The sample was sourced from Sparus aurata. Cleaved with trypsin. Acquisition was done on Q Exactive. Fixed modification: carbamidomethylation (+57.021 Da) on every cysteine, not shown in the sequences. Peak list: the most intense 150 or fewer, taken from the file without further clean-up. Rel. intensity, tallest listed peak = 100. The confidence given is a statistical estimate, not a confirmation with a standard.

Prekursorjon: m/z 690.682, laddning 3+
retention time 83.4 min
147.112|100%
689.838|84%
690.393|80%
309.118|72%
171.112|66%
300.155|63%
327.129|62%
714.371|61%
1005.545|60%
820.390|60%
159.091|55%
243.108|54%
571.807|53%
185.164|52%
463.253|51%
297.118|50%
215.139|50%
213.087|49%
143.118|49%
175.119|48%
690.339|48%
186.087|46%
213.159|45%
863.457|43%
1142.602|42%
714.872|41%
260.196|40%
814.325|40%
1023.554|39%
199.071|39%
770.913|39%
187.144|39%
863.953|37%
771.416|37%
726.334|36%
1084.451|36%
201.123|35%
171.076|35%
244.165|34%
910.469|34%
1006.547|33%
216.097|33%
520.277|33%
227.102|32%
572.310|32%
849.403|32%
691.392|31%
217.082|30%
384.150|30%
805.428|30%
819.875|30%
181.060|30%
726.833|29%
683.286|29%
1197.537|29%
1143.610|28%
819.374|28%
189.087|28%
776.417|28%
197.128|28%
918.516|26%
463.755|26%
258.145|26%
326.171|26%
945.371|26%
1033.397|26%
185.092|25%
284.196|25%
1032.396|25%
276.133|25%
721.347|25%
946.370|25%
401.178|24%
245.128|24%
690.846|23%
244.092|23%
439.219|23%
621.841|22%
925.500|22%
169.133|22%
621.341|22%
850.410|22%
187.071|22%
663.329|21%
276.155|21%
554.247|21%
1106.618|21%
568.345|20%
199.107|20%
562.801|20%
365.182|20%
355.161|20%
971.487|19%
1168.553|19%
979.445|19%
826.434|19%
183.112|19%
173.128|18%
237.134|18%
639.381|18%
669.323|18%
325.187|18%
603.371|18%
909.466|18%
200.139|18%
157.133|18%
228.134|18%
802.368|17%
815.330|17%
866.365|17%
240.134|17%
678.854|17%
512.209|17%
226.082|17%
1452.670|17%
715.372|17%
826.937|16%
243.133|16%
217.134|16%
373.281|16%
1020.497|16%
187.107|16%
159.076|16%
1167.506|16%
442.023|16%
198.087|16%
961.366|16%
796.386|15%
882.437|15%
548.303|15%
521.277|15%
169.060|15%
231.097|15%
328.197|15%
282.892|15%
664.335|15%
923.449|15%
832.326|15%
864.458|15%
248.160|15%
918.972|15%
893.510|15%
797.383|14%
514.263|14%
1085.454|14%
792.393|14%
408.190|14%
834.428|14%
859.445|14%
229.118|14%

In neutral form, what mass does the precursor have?
2069.024 Da; that is (m/z − 1.00728) times 3.

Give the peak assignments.
y1: 147.112
y3^2: 187.144
a2: 189.087
b2-H2O: 199.071
b2: 217.082
y2: 260.196
internal IAD: 300.155
b3-H2O: 327.129
y3: 373.281
b4-H2O: 384.150
internal SQGQ: 401.178
b5-H2O: 512.209
y10-H2O^2: 562.801
y10^2: 571.807
y10^2+i: 572.310
y5: 603.371
y11^2: 621.341
y11^2+i: 621.841
y12^2: 678.854
y13^2: 714.371
y13^2+i: 714.872
y13^2+2i: 715.372
y14^2: 770.913
y14^2+i: 771.416
y7: 805.428
y15-NH3^2: 826.434
y15-NH3^2+i: 826.937
y16^2: 863.457
y16^2+i: 863.953
y16^2+2i: 864.458
y8: 918.516
y17-NH3^2: 918.972
y9: 1005.545
y9+i: 1006.547
y10: 1142.602
y10+i: 1143.610

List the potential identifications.
ESQGQIADVHSLSDTELIK (99%)
Probably co-isolated: VLAVNQENEQMMEDYEK [z=3] - b2 213.159, y2 276.155, b3 284.196, y3 439.219, y4 554.247, y5 683.286, y6 814.325, y7 945.371